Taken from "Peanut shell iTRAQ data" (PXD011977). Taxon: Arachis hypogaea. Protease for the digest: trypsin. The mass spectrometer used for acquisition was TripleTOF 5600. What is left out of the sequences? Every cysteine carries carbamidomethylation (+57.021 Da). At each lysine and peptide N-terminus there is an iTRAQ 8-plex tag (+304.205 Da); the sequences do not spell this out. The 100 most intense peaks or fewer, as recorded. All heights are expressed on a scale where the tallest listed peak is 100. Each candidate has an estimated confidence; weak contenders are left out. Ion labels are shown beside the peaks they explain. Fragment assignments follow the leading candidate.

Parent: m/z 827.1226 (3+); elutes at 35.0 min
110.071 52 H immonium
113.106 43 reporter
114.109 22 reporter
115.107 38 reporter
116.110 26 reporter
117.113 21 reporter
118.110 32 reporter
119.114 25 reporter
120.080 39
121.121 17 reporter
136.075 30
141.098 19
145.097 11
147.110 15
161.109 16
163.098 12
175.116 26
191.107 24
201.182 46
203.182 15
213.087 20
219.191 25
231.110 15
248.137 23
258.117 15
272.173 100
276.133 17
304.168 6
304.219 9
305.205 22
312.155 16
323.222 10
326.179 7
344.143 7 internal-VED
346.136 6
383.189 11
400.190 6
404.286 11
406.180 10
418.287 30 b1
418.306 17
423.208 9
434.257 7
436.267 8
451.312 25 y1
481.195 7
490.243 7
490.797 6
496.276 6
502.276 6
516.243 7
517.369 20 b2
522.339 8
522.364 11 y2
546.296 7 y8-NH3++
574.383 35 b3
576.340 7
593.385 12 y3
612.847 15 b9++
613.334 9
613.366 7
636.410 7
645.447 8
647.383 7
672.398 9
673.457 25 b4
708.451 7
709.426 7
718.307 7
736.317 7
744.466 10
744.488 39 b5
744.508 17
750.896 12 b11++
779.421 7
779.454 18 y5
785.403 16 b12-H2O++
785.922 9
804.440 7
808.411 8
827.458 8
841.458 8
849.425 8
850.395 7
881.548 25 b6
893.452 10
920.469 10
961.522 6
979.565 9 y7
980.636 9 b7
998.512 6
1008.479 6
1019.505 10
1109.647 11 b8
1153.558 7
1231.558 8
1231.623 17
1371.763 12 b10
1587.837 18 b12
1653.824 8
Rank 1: IVGVAHVEDFESIADAAK
Estimated probability: 99%
Modifications: only the fixed ones
Molecular formula: C97[13C]14H179N27[15N]2O34
Calculated mass: 2478.3580 Da
Matched intensity: 40%
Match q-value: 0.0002